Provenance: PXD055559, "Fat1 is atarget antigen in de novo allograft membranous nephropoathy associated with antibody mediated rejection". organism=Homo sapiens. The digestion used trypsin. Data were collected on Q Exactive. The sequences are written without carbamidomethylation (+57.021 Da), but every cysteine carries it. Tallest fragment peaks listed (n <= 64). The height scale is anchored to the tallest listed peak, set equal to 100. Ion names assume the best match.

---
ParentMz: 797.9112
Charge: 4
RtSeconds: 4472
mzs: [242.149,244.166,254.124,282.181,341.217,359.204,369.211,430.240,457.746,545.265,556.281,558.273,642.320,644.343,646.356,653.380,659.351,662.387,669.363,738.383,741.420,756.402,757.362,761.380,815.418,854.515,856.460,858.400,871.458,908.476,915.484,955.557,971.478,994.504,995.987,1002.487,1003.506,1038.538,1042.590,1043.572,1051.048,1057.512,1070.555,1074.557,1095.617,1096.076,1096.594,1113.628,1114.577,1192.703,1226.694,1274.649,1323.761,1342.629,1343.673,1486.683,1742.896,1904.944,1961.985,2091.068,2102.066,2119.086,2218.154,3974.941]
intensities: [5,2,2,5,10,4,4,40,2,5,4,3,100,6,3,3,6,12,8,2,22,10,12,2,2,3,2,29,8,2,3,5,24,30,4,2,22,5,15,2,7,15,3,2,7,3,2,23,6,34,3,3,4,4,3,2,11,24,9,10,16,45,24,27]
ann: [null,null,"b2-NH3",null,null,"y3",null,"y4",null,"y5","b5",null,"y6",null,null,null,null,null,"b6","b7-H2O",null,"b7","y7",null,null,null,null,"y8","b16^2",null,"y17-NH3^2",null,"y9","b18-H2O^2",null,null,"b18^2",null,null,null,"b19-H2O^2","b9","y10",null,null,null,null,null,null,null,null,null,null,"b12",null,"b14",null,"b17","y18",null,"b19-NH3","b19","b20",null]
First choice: NRPTSISWDGLDSGK(+14.02)LYTLVLTDPDAPSR (85%)
Mods: methylation on K15 | Elemental formula: C140H222N38O47 | Matched intensity: 63% | Bond coverage: 18 of 28 | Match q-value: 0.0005 | Protein match: Phosphatidylethanolamine-binding protein 1 (PEBP1, P30086) | Residues: 48-76 | Species: Homo sapiens | Stretches of unproven order: N1-S5, W8-D9, G10-L11, S13-G14, K15-L16, P27-R29